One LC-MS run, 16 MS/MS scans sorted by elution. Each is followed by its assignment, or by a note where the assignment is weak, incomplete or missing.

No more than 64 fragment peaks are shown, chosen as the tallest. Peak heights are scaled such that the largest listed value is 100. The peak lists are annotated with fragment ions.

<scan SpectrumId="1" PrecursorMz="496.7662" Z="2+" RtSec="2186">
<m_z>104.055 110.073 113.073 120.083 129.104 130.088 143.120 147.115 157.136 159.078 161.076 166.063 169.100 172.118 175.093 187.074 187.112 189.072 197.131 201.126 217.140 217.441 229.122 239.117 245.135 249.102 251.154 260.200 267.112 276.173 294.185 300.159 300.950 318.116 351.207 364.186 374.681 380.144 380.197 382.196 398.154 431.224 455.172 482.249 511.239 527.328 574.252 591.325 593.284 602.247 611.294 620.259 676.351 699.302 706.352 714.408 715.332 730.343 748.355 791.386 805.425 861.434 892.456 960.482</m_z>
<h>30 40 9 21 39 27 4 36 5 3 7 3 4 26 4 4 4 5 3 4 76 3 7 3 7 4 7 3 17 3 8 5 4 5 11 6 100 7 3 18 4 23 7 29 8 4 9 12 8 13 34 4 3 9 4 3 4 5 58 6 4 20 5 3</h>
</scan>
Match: no confident match

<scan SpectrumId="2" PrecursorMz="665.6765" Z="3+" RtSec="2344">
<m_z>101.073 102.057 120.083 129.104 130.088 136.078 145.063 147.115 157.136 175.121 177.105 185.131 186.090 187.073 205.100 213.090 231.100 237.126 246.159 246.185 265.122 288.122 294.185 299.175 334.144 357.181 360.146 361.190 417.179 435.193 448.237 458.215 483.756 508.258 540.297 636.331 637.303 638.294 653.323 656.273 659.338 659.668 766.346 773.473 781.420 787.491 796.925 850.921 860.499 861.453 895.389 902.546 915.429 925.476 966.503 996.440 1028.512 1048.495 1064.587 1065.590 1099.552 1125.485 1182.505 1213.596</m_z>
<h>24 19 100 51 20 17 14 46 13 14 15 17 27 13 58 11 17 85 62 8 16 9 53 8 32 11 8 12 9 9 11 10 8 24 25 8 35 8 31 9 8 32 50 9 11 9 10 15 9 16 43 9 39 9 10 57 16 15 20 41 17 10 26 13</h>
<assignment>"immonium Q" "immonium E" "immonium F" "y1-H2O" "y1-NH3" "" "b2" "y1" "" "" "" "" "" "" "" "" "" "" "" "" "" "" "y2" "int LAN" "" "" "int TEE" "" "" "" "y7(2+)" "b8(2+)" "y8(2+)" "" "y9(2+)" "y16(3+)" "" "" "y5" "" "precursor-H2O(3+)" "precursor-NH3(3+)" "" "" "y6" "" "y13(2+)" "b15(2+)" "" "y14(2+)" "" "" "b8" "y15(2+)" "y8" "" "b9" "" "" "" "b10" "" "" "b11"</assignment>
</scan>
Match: SGQELREDLANKTEEFK as its M+1 isotope
Confidence: 99%
Close rivals: none

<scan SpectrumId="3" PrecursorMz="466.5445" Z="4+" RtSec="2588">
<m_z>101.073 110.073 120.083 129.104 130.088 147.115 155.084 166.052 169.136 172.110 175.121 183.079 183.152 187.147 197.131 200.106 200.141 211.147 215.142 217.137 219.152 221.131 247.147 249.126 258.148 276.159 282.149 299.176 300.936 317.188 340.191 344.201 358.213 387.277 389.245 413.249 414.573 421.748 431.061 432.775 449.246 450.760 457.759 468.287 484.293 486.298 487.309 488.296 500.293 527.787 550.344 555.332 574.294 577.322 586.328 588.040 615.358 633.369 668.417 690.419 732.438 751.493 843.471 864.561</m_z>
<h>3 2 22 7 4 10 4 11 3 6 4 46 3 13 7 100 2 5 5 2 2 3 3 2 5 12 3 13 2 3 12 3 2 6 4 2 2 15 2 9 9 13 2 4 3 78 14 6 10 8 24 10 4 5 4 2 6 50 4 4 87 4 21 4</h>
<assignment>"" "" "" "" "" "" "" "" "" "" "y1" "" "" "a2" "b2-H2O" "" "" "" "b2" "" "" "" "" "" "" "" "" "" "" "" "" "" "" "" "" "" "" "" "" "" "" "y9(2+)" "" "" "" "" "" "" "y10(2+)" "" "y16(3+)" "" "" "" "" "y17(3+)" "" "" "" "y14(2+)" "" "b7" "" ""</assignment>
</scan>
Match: TIIRPGLIVGAGRPSSIR
Confidence: 95%
Close rivals: none

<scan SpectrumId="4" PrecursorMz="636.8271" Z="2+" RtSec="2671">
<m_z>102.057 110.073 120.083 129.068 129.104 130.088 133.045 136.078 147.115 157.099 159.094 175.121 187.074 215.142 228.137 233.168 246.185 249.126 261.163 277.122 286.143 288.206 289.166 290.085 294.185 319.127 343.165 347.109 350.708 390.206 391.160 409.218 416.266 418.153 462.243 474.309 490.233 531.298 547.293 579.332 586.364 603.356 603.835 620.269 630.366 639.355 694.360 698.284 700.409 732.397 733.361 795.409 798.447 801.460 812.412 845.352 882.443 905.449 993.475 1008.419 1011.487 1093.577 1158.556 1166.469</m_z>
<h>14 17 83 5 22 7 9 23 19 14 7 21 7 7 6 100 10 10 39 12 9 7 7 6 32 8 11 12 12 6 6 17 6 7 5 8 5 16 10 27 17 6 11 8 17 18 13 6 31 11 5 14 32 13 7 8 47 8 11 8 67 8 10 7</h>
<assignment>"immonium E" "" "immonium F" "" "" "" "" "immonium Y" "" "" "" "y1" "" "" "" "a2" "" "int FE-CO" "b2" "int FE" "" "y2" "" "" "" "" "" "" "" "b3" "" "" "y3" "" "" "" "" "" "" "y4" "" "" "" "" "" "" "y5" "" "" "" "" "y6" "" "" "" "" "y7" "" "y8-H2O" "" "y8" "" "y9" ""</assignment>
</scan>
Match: LFESTDYQIR as its M+1 isotope
Confidence: 99%
Close rivals: none

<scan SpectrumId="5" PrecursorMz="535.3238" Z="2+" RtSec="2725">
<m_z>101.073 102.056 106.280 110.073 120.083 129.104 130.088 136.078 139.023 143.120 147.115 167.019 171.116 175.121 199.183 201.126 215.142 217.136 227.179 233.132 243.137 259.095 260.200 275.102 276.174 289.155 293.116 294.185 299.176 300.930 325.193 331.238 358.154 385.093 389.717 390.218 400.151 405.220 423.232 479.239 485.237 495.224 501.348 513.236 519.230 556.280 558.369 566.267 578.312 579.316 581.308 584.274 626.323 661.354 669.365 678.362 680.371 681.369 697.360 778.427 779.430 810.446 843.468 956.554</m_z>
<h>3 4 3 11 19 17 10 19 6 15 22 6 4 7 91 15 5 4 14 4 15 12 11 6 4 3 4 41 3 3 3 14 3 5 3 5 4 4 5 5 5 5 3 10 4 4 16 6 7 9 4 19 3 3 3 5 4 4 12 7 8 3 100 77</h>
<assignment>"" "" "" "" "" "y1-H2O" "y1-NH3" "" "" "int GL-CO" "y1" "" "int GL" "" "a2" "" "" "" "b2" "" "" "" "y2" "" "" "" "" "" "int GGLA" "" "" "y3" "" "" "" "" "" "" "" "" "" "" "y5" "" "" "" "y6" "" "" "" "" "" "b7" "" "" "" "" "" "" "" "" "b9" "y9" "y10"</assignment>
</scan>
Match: IID(-18.01)STGGLALK
Confidence: 40%
Close rivals: IIDST(-18.01)GGLALK, probability 30%; IIDS(-18.01)TGGLALK, probability 15%

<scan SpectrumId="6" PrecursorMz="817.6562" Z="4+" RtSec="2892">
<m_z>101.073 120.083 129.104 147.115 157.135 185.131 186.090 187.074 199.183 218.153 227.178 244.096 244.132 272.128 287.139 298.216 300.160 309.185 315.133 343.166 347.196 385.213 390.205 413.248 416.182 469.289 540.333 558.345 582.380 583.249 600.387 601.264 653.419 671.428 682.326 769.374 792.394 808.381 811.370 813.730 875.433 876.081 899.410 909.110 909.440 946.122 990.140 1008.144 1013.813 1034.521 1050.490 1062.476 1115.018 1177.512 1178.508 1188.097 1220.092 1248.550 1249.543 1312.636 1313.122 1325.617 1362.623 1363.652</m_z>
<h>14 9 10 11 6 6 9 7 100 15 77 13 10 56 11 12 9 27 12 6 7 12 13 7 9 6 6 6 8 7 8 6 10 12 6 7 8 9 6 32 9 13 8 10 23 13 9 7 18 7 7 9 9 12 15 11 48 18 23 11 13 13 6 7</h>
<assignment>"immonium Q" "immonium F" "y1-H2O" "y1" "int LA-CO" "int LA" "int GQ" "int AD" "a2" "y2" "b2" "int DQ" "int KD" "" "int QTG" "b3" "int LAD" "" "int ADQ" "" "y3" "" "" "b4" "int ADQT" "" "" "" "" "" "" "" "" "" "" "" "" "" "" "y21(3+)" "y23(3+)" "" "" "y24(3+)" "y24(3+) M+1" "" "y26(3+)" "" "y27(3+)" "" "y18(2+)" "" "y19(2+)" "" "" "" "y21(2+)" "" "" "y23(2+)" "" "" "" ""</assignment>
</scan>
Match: ILADQTGQPIEVIEKDTDRDNFM(+15.99)SADEAK as its M+2 isotope
Confidence: 80%
Close rivals: ILADQTGQ(+0.98)PIEVIEKDTDRDNFM(+15.99)SADEAK as its M+1 isotope, probability 10%

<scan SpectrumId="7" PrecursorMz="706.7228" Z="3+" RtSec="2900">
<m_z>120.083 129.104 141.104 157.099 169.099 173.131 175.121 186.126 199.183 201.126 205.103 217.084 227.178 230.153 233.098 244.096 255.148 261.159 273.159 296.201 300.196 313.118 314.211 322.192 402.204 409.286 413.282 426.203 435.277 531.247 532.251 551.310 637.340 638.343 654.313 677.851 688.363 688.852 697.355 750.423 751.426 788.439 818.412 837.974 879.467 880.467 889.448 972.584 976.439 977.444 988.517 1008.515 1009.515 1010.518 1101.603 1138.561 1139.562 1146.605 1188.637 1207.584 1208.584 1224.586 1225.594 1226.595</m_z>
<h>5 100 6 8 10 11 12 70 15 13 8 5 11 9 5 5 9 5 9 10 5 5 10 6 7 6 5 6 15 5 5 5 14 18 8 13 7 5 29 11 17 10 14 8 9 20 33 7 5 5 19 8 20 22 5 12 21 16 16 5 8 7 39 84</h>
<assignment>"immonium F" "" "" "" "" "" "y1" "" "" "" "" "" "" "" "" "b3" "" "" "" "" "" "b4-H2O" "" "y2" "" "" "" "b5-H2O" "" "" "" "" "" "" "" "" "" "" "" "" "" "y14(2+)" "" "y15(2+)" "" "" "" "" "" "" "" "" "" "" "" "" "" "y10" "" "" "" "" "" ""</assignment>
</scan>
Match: N(+0.98)GASLVTVTKPNSVVAEQFR
Confidence: 85%
Close rivals: other, probability 15%

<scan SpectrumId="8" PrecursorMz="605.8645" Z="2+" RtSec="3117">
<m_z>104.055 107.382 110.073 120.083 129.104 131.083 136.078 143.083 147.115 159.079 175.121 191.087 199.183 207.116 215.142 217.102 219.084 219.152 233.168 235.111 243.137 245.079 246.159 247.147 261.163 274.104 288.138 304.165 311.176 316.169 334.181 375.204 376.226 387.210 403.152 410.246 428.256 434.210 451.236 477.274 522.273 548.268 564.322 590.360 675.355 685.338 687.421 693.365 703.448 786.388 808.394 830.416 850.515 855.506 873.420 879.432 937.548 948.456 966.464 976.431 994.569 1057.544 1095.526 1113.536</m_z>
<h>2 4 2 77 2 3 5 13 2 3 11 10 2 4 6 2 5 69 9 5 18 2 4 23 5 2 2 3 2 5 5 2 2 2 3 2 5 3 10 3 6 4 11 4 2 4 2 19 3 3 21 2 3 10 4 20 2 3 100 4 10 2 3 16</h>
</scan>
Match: no reliable match

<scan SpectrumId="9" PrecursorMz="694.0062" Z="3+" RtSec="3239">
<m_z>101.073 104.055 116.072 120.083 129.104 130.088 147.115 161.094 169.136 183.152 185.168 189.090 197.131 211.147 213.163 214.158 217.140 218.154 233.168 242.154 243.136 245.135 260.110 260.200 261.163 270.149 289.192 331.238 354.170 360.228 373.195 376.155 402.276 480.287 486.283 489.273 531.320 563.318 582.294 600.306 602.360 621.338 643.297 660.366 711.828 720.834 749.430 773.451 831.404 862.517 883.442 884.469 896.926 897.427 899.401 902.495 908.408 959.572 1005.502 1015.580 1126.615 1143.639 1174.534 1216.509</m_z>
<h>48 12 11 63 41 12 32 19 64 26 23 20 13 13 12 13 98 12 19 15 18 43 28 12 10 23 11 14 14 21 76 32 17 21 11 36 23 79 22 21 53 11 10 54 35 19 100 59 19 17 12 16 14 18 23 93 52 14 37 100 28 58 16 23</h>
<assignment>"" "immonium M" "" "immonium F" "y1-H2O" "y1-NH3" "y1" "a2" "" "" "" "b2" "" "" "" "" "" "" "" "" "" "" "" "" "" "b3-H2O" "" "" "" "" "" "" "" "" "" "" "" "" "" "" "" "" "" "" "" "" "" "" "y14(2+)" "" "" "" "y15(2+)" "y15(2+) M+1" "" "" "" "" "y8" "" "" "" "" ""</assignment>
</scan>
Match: TSVMFDGSHLPFEENLEK
Confidence: 90%
Close rivals: none

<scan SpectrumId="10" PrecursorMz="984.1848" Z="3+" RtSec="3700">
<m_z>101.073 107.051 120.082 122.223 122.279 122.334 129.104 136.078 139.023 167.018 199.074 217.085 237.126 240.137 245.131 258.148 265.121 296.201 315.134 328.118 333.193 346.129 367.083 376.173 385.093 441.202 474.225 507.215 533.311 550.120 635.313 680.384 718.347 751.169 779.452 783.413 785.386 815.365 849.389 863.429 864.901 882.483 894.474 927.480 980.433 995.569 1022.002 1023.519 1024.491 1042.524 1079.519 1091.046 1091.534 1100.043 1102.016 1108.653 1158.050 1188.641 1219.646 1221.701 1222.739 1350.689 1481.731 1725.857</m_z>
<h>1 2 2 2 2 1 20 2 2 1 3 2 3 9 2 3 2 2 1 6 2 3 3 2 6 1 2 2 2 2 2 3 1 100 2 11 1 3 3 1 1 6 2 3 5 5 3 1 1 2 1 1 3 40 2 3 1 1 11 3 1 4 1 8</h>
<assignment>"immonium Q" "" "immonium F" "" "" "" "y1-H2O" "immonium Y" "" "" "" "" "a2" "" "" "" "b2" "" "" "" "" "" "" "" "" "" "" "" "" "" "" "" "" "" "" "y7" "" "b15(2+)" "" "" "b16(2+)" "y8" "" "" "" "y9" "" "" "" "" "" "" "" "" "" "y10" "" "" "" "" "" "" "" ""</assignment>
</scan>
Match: TYSSDKVDQYGAQADVLLLVPTFGYAK as its M+1 isotope
Confidence: 90%
Close rivals: none

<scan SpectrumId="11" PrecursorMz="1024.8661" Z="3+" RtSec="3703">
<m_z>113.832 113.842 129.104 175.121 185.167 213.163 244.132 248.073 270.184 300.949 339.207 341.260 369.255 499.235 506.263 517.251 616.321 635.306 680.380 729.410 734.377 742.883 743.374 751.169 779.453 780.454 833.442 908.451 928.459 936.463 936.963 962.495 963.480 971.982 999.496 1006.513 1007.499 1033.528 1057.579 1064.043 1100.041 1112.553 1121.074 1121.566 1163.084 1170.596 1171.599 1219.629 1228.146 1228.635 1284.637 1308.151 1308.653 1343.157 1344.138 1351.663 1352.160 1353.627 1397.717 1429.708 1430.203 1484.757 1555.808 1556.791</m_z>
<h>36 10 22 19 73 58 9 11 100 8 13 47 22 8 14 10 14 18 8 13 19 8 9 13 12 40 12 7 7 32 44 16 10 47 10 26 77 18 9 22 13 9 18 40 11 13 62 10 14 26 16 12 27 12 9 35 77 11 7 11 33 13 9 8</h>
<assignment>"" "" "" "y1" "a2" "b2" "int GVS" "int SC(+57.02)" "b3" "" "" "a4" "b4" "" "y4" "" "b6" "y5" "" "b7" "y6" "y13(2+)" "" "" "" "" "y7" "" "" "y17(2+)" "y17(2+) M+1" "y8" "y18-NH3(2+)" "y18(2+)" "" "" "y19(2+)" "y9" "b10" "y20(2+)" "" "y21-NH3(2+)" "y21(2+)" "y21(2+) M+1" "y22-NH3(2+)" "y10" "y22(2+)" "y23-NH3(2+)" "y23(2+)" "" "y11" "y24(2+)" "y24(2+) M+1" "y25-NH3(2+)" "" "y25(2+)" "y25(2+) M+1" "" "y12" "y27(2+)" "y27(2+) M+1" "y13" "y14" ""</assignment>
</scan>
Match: VIGVSC(+57.02)ITNLAAGMQASLNHAEVVETTER as its M+2 isotope
Confidence: 99%
Close rivals: none

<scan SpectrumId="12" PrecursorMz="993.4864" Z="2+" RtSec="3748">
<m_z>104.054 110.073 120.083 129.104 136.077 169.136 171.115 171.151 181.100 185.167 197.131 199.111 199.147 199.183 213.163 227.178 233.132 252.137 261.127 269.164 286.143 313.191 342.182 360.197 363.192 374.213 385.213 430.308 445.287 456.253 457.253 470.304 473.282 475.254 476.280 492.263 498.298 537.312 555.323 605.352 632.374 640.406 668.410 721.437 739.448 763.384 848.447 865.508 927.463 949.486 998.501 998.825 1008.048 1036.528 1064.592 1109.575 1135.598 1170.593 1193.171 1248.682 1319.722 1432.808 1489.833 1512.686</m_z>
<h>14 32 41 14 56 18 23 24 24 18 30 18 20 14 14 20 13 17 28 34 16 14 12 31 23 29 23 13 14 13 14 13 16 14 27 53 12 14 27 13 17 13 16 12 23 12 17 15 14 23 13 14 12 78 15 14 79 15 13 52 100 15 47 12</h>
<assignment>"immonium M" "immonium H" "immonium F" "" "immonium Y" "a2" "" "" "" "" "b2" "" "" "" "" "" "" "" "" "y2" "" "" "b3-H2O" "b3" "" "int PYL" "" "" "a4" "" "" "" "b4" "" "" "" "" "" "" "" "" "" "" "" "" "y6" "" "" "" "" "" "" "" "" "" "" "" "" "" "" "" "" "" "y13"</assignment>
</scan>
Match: VPYLTSVEM(+15.99)ADFFAEHI as its M+1 isotope
Confidence: 55%
Close rivals: other, probability 45%

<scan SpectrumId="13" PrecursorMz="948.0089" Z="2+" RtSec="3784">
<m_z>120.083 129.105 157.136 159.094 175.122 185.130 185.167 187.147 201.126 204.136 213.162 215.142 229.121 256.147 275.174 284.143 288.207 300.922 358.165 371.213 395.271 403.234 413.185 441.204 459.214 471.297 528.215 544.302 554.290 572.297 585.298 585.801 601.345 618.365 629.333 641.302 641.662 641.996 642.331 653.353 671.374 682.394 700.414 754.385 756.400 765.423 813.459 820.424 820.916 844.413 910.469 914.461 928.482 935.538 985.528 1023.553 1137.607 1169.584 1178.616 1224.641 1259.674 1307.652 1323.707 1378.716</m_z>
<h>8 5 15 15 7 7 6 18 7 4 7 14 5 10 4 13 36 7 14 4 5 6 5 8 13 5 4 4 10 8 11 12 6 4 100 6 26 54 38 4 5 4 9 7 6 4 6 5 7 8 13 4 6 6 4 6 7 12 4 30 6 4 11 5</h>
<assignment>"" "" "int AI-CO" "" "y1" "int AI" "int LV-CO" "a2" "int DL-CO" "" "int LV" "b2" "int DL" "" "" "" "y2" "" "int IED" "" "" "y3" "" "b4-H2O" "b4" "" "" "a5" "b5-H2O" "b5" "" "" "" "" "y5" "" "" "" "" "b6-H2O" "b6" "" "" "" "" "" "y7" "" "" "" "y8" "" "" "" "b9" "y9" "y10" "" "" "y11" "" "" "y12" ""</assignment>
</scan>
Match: TIEDLVSNLD(-18.01)AIPEDIR
Confidence: 90%
Close rivals: none

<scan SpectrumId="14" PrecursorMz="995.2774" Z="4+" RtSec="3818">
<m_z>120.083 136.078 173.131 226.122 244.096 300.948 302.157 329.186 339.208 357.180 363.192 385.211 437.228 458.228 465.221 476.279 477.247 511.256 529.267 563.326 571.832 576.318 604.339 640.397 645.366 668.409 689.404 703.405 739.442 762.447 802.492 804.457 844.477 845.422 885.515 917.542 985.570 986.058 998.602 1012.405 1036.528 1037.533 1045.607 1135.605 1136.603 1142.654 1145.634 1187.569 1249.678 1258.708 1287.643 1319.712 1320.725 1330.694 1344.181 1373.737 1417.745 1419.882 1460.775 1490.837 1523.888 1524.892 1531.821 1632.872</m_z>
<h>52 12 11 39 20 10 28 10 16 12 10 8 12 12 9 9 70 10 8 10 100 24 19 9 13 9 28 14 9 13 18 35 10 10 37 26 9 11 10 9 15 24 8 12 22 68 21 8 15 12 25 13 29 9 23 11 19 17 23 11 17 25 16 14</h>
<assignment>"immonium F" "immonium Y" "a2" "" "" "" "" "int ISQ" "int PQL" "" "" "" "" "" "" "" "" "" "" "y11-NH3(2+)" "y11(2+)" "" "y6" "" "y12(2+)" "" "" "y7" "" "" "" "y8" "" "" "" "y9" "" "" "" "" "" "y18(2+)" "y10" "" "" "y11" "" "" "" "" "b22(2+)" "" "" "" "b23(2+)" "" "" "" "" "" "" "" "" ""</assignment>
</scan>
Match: SISQNVIDKVTYLTPNEHEFEELFPQLTVSEGLAK as its M+2 isotope
Confidence: 90%
Close rivals: none

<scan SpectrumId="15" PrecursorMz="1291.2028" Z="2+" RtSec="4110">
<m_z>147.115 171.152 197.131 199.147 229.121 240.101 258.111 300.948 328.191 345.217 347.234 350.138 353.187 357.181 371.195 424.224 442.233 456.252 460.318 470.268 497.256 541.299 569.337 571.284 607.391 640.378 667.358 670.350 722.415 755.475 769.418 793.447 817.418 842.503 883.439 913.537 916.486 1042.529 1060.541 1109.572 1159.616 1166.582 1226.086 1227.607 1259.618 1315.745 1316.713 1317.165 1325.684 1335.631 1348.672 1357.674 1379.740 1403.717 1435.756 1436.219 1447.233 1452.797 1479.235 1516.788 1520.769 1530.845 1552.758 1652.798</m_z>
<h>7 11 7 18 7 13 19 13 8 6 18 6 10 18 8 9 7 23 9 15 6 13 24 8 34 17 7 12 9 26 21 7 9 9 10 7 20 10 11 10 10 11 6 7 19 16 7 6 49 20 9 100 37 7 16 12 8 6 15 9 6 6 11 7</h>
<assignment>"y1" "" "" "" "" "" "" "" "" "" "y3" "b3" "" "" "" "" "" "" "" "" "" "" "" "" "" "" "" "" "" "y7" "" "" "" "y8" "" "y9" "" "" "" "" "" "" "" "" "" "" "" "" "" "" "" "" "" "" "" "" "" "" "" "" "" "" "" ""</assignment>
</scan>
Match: EYGIIGFDGVFLDQIASPPLTTVK as its M+1 isotope
Confidence: 70%
Close rivals: other, probability 30%

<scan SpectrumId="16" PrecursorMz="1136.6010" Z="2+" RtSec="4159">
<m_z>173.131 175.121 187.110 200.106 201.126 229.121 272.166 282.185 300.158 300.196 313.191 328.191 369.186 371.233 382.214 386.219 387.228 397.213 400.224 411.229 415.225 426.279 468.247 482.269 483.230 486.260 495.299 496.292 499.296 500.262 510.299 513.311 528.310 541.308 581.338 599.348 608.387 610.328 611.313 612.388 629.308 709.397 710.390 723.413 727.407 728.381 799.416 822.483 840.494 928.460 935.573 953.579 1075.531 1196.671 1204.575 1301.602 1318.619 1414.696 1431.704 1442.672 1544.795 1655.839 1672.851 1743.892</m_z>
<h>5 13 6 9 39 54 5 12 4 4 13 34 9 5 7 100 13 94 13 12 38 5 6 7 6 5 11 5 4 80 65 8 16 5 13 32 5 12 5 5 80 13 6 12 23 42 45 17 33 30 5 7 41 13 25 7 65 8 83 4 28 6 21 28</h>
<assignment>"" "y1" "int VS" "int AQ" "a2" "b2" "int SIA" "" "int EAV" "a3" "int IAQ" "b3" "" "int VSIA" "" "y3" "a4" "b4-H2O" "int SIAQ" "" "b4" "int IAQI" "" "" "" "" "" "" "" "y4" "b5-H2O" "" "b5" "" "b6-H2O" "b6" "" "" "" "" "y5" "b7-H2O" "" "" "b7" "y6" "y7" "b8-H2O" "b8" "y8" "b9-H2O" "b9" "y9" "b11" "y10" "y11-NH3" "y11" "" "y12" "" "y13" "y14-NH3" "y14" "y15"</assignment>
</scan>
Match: DIVSIAQILNEFEAVENPNR as its M+1 isotope
Confidence: 99%
Close rivals: none

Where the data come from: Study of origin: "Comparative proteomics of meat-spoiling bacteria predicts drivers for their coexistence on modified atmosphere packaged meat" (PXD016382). Conditions of this sample: material: bacterial cells; medium: meat simulation medium; time: exponential growth phase. The sample was digested using trypsin. MS/MS on Q Exactive HF-X, fragmentation by HCD.